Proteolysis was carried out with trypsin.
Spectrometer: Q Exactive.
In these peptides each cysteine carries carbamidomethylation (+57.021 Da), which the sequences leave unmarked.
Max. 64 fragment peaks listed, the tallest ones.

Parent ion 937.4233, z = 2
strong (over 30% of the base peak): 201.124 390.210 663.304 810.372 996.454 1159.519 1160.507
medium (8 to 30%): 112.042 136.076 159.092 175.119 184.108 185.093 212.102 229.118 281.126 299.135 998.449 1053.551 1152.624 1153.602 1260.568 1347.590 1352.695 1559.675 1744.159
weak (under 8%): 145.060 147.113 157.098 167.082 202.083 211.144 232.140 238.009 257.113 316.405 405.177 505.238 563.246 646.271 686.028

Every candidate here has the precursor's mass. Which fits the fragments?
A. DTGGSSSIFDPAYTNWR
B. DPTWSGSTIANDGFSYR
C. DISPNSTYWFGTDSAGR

The answer is DISPNSTYWFGTDSAGR, option C.

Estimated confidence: very strong
Assignments: 136.076 -> Y immonium | 157.098 -> int(SP-CO) | 159.092 -> W immonium | 167.082 -> int(SP-H2O) | 175.119 -> y1 | 184.108 -> int(PN-CO) | 185.093 -> int(SP) | 201.124 -> a2 | 202.083 -> int(NS) | 212.102 -> int(PN) | 229.118 -> b2 | 232.140 -> y2 | 281.126 -> int(SPN-H2O) | 299.135 -> int(SPN) | 390.210 -> y4 | 505.238 -> y5 | 563.246 -> int(PNSTY) | 646.271 -> y7-NH3 | 663.304 -> y7 | 810.372 -> y8 | 996.454 -> y9 | 1159.519 -> y10 | 1260.568 -> y11 | 1347.590 -> y12